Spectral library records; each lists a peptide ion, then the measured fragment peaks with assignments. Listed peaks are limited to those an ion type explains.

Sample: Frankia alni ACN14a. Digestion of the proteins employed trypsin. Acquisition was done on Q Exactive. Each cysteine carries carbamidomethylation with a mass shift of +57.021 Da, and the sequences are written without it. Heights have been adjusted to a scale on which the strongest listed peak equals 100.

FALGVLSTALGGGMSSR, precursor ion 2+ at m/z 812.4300
120.081 29 imm. F
157.133 3 internal-AL-CO
171.113 6 internal-LG
175.119 11 y1
185.129 5 internal-AL
191.118 17 a2
219.113 33 b2
242.149 7 internal-ALG
270.181 14 internal-LGV
332.196 7 b3
341.219 12 internal-ALGV
349.184 4 y3
361.224 7 a4
389.217 20 b4
460.292 20 a5
488.288 15 b5
537.247 6 y5
594.267 13 y6
601.369 3 b6
634.265 3 y7-NH3
651.288 55 y7
764.372 37 y8
835.410 36 y9
936.458 38 y10
1005.481 7 y11-H2O
1023.490 90 y11
1118.567 5 y12-H2O
1136.574 100 y12
1235.643 14 y13
1292.664 30 y14
1405.750 4 y15
Estimated confidence: 99%

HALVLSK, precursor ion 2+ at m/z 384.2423
60.045 6 imm. S
72.081 12 imm. V
84.081 41 imm. K-NH3
86.097 42 imm. L/I
110.072 100 imm. H
129.102 68 y1-H2O
130.086 26 y1-NH3
147.113 50 y1
173.129 8 internal-LS-CO
181.109 23 a2
185.128 5 internal-AL
201.123 5 internal-LS
209.104 48 b2
213.159 6 internal-LV
216.135 13 y2-H2O
234.144 29 y2
284.197 9 internal-ALV
304.176 10 b3-H2O
322.188 17 b3
347.229 10 y3
393.259 6 a4
421.256 31 b4
534.339 8 b5
559.377 6 y5
630.414 7 y6
Estimated confidence: 99%

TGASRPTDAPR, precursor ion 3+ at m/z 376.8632
101.071 2 internal-GA-CO
112.087 6 imm. R-NH3
129.066 2 internal-GA
131.082 15 a2
159.076 24 b2
175.119 14 y1
255.146 10 y2-NH3
328.671 5 y6²⁺
343.209 45 y3
372.197 2 internal-GASR
450.238 24 y8²⁺
458.236 2 y4
485.756 36 y9²⁺
505.261 3 y10-H2O²⁺
505.758 4 y10-NH3²⁺
514.267 100 y10²⁺
656.336 16 y6
Estimated confidence: 99%

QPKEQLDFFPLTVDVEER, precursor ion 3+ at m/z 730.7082
173.129 5 internal-TV-CO
175.119 19 y1
183.149 29 internal-PL-CO
201.123 5 internal-TV
211.144 15 internal-PL
226.120 5 b2
229.118 6 internal-LD
294.181 9 internal-PLT-H2O
304.162 15 y2
312.192 8 internal-PLT
337.186 6 b3-NH3
484.744 10 b8-H2O²⁺
520.273 10 y9-H2O²⁺
529.279 16 y9²⁺
532.272 26 y4
647.298 24 y5
746.366 27 y6
821.417 7 b7-H2O
822.406 14 b7-NH3
847.415 77 y7
942.486 6 y8-H2O
960.500 30 y8
968.483 12 b8-H2O
969.473 18 b8-NH3
1057.552 100 y9
1115.552 14 b9-H2O
1116.534 12 b9-NH3
Estimated confidence: 99%

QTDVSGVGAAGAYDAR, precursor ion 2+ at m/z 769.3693
175.119 20 y1
187.108 9 internal-VS
202.118 6 a2
212.103 8 b2-H2O
213.086 8 b2-NH3
226.118 5 internal-VSG-H2O
230.114 16 b2
244.129 2 internal-VSG
246.156 67 y2
327.130 23 b3-H2O
328.113 12 b3-NH3
345.140 19 b3
361.183 6 y3
416.213 2 a4
426.199 12 y9²⁺
427.183 22 b4-NH3
444.207 8 b4
513.231 5 b5-H2O
514.212 10 b5-NH3
524.245 5 y4
570.250 6 b6-H2O
571.239 6 b6-NH3
595.282 3 y5
652.306 24 y6
723.345 26 y7
760.360 37 precursor-H2O²⁺
794.378 15 y8
851.402 100 y9
950.469 14 y10
1007.490 41 y11
1076.505 2 y12-H2O
1094.525 71 y12
1193.588 13 y13
1274.556 5 b14-H2O
1308.611 21 y14
Estimated confidence: 99%

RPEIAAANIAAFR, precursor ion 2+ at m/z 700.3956
112.087 8 imm. R-NH3
120.081 48 imm. F
157.109 22 y1-H2O
157.132 4 internal-IA-CO
158.092 5 y1-NH3
175.119 42 y1
185.128 4 internal-IA
254.161 10 b2
305.161 11 y2-NH3
376.200 5 y3-NH3
383.204 7 b3
412.226 4 b8²⁺
468.767 8 b9²⁺
504.286 5 b10²⁺
691.390 37 y6
691.883 100 precursor-NH3²⁺
823.442 12 b8
833.468 4 y8
904.504 8 y9
936.529 4 b9
1017.587 11 y10
1078.602 8 b11
1146.630 7 y11
1197.669 5 a12
1225.678 7 b12
1243.680 23 y12
Estimated confidence: 99%